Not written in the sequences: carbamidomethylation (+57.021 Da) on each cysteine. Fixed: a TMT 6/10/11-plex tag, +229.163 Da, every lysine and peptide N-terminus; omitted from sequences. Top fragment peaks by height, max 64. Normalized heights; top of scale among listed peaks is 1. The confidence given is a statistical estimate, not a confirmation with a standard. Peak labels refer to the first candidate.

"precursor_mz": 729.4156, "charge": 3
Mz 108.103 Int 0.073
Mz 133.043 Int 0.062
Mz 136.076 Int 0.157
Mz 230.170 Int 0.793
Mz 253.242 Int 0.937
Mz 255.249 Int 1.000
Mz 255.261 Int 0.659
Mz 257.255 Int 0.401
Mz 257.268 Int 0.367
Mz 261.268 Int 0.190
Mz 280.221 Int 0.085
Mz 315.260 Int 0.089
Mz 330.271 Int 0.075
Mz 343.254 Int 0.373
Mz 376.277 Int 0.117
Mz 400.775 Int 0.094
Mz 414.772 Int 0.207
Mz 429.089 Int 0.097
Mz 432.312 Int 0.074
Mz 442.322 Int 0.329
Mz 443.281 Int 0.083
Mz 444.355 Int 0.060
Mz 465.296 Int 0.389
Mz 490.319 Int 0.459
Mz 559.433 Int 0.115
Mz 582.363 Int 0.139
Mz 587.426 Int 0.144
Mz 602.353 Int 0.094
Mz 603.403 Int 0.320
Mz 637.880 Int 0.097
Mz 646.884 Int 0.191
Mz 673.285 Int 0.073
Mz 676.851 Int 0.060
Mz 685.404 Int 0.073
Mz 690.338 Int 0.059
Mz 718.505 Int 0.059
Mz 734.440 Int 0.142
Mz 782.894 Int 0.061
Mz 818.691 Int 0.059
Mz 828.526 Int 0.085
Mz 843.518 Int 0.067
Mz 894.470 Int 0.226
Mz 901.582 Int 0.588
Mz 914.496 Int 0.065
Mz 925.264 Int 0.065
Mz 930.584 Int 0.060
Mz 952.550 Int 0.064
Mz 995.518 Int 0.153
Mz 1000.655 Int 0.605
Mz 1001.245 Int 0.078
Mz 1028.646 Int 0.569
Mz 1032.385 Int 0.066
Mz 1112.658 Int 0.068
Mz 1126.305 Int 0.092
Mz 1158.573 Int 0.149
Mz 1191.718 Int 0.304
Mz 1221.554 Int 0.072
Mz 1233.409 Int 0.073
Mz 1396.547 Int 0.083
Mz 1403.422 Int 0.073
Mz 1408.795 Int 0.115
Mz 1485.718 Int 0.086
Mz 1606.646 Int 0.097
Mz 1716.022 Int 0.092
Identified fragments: [(376.28, "y1+"), (490.32, "y2+"), (603.40, "y3+"), (734.44, "y4+"), (894.47, "y5+"), (995.52, "y6+"), (1158.57, "y7+"), (587.43, "b1+"), (828.53, "b4+"), (414.77, "b4++"), (465.30, "b5++"), (1028.65, "b6+"), (1191.72, "b7+"), (646.88, "b8++"), (1485.72, "y11-NH3+"), (637.88, "b8-H2O++"), (559.43, "a1+"), (1000.66, "a6+"), (133.04, "Imm-C(cam)"), (136.08, "Imm-Y"), (230.17, "intact tag")]
What it could be:
#1 KPGSTVYTCMLNK | 99%
Mods: only the fixed ones | Monoisotopic mass: 2185.2208 Da | Cleavages seen: 10 of 12 | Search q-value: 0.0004 | Species: Cyprinodon variegatus | Observed mass: 2185.225 Da

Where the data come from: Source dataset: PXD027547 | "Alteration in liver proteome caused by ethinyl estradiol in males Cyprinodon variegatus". The origin of the sample is Cyprinodon variegatus. Recorded for this sample: run type: fraction series; material: liver; sex: male; TMT mix: 5 ethinyl estradiol 100 ng/L pools and 5 solvent control (DMSO) pools; time: 7 days exposure. Digestion: trypsin. Which instrument? LTQ Orbitrap Elite.